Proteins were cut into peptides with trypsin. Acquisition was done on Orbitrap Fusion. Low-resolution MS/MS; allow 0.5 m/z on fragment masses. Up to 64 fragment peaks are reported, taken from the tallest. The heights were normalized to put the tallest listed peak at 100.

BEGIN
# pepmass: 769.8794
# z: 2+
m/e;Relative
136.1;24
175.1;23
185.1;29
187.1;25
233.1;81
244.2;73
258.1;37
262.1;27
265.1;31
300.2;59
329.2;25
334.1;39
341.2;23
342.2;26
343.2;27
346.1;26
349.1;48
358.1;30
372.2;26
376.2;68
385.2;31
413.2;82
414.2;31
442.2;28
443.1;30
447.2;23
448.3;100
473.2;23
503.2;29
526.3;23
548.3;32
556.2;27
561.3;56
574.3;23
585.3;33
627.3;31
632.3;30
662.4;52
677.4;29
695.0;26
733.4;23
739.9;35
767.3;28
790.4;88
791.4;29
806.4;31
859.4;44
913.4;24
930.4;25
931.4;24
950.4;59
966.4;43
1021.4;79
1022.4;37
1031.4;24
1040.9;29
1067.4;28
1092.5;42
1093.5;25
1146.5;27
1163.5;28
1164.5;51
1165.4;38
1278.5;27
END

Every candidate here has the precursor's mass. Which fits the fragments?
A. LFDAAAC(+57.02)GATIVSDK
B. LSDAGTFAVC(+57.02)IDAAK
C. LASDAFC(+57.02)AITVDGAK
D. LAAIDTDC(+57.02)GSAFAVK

Result: A, LFDAAAC(+57.02)GATIVSDK.

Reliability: very strong, 99%
Explained peaks: a2 at 233.1; y2 at 262.1; y3 at 349.1; b3-H2O at 358.1; b3 at 376.2; b4 at 447.2; y4 at 448.3; y5 at 561.3; y6 at 662.4; y7 at 733.4; y8 at 790.4; y8 isotope at 791.4; b8 at 806.4; b9-H2O at 859.4; y9 at 950.4; y10 at 1021.4; y10 isotope at 1022.4; y11 at 1092.5; y11 isotope at 1093.5; y12-NH3 at 1146.5; y12 at 1163.5; y13 at 1278.5